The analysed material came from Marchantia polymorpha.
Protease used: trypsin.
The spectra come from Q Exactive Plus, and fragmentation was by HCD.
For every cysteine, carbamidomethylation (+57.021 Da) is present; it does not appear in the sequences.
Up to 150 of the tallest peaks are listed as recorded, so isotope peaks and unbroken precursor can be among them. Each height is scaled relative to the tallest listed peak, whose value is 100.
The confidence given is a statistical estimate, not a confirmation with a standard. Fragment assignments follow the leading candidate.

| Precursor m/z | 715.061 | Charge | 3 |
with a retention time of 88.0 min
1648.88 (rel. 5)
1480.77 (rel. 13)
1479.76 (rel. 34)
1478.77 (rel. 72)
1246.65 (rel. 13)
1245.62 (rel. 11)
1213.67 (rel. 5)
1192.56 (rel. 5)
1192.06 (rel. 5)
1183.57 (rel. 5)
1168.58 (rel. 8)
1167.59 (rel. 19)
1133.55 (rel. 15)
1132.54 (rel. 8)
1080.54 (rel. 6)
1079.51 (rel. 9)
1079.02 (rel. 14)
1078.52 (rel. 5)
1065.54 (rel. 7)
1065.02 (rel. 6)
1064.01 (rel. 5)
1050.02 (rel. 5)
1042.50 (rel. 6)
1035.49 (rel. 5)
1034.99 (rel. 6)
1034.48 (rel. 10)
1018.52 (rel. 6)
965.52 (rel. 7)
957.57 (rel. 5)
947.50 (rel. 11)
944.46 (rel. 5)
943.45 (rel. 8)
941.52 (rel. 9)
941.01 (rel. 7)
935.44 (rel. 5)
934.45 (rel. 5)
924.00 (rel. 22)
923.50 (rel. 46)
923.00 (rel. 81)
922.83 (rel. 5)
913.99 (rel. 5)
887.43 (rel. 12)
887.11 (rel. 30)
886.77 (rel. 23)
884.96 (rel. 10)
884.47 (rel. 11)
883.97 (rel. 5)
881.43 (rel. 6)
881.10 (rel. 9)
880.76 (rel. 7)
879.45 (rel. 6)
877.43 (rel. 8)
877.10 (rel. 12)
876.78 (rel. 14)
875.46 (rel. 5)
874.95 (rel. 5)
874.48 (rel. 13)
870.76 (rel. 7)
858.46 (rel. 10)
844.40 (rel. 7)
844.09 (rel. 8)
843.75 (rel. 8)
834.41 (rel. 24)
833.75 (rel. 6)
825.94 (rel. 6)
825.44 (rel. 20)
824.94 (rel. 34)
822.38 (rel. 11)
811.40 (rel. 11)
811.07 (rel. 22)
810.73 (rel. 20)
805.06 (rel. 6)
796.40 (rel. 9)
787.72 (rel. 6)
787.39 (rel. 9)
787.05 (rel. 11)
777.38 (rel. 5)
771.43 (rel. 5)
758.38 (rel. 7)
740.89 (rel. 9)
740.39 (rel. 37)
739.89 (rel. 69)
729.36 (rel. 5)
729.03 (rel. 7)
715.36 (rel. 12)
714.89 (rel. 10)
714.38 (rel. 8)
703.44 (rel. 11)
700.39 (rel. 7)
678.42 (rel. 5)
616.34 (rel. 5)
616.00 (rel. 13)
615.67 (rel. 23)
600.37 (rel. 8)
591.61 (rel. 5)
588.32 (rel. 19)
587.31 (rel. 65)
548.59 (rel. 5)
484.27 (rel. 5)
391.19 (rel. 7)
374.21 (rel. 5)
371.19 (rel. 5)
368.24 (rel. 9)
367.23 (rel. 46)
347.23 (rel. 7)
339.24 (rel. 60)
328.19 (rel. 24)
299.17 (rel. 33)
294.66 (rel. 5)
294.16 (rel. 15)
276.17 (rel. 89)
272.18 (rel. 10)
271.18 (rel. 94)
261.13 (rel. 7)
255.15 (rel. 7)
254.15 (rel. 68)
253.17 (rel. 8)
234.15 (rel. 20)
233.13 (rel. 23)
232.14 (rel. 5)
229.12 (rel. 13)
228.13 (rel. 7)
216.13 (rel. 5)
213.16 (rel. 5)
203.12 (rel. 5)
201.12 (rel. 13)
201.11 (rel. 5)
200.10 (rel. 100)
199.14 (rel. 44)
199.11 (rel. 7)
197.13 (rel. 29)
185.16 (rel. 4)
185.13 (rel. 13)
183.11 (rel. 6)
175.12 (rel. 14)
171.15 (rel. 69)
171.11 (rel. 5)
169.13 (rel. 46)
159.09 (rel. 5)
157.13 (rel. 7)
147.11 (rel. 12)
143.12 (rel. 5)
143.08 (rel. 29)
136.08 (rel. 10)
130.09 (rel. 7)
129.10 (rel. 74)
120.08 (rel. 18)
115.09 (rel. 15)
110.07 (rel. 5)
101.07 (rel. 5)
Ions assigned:
y1 +K 147.11
y2 +S 234.15
y3 +I 347.23
y6 +KEV 703.44
y8 +FD 965.52
y10 +SD 1167.59
y13 +PTL 1478.77
y13++ 739.89
y15 +GL 1648.88
y15++ 824.94
y16++ +V 874.48
y17++ +P 923.00
b2 +AA 143.08
b3 +G 200.10
b4 +V 299.17
y1-H2O 129.10
y1-NH3 130.09
y2-H2O 216.13
y17-H2O++ 913.99
a2 115.09
a4 271.18
int AGV 228.13
int GVP 254.15
int PVGL 367.23
imm(F) 120.08
b3 isotope 201.11
int GVP isotope 255.15
a4 isotope 272.18
int PVGL isotope 368.24
y13++ isotope 740.39
y13++ 2nd isotope 740.89
y15++ isotope 825.44
y15++ 2nd isotope 825.94
y17++ isotope 923.50
y17++ 2nd isotope 924.00
y10 isotope 1168.58
y13 isotope 1479.76
y13 2nd isotope 1480.77
Assignment: AAGVPVGLPTLSDFDKEVISK
Conf.: very high
Matched intensity: 45%
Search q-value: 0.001
Precursor neutral mass: 2142.161 Da
Specificity: one end was not made by the enzyme